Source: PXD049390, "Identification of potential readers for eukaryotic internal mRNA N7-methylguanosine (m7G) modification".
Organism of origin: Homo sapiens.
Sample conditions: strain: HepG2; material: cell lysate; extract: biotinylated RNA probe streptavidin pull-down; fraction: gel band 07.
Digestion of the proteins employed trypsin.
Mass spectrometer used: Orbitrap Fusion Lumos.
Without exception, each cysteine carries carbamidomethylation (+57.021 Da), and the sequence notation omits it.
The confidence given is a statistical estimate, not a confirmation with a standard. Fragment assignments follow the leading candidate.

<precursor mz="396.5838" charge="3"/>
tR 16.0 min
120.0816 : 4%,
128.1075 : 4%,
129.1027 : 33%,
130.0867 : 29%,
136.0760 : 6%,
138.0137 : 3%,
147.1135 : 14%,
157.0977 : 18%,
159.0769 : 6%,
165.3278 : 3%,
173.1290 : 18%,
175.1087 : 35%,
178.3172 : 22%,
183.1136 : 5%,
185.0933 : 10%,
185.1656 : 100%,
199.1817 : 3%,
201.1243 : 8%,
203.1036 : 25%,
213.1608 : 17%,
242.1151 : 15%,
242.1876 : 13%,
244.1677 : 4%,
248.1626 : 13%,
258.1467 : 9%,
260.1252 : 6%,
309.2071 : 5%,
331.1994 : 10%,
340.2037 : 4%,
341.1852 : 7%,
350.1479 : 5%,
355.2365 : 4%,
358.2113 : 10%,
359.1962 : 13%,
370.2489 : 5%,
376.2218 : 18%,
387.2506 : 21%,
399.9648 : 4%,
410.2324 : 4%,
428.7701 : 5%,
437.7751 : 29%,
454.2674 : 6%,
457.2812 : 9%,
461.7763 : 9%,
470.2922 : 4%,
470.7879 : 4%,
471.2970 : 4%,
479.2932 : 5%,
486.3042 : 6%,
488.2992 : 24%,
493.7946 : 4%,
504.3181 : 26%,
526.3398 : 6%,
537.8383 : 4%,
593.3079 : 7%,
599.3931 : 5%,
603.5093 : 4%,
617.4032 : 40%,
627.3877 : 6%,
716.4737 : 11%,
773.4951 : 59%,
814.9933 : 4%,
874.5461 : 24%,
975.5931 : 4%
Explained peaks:
y1+ 147.1135
y2+ 248.1626
y3+ 376.2218
y4+ 504.3181
y5+ 617.4032
y5++ 309.2071
y6+ 716.4737
y7+ 773.4951
y7++ 387.2506
y8+ 874.5461
y8++ 437.7751
y9+ 975.5931
y9++ 488.2992
y10++ 537.8383
b2+ 213.1608
y1-H2O+ 129.1027
y1-NH3+ 130.0867
y3-H2O+ 358.2113
y3-NH3+ 359.1962
y4-H2O+ 486.3042
y5-H2O+ 599.3931
y8-H2O++ 428.7701
y9-H2O++ 479.2932
b5-H2O+ 454.2674
a2+ 185.1656
GV internal 157.0977
TG internal 159.0769
VT-CO internal 173.1290
TT-CO internal 175.1087
VT-H2O internal 183.1136
TT-H2O internal 185.0933
VT internal 201.1243
TT internal 203.1036
TTG-H2O internal 242.1151
LK internal 242.1876
TGV internal 258.1467
TTG internal 260.1252
LKQ internal 370.2489
LKQT internal 471.2970
Candidate: LVTTGVLKQTK
ID confidence: very high
Elemental formula: C53H98N14O16
Mass error: +0.9 ppm
Share of listed intensity explained: 83%
Bond coverage: 10 of 10
From protein: Histone H1.0 (H1-0, P07305)
Residues: 75-85
Precursor neutral mass: 1186.730 Da